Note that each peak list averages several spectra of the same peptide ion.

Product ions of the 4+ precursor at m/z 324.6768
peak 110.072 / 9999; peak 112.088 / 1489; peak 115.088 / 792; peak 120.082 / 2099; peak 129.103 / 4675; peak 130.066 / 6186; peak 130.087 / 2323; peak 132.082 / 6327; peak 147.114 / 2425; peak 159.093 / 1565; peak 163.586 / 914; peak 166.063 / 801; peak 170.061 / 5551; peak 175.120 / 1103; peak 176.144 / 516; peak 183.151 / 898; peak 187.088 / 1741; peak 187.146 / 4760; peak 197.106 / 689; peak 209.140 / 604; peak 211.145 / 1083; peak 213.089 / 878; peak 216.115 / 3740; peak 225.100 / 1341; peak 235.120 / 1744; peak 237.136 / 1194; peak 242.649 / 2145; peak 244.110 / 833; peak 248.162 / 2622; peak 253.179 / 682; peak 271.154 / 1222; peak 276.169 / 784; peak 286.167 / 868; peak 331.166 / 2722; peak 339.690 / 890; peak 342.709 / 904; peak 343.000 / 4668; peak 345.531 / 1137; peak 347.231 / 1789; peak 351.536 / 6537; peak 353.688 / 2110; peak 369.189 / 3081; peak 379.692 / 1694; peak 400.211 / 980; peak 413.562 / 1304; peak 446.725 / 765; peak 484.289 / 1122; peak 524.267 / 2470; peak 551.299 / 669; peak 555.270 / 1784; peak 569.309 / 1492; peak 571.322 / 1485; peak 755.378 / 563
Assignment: GWRPDLSHVTK
Confidence: 0.99
Lower-ranked matches: none
Chemical formula: C58H90N18O16 | Bonds covered: 9 of 10 | Order taken from the database: P4-D5
Fragment assignments: 110.07 is immonium H, 351.54 is y9(3+), 129.10 is y1-18, 216.12 is a2, 369.19 is internal RPD, 248.16 is y2, 147.11 is y1, 130.09 is y1-17, 242.65 is y4(2+), 347.23 is y3, 555.27 is internal WRPD, 159.09 is immonium W, 112.09 is immonium R-17, 571.32 is y5, 413.56 is y10(3+), 484.29 is y4, 400.21 is b3, 342.71 is y6(2+), 286.17 is y5(2+), 244.11 is b2

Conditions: Material from Escherichia coli was analysed. The experiment used HCD for fragmentation.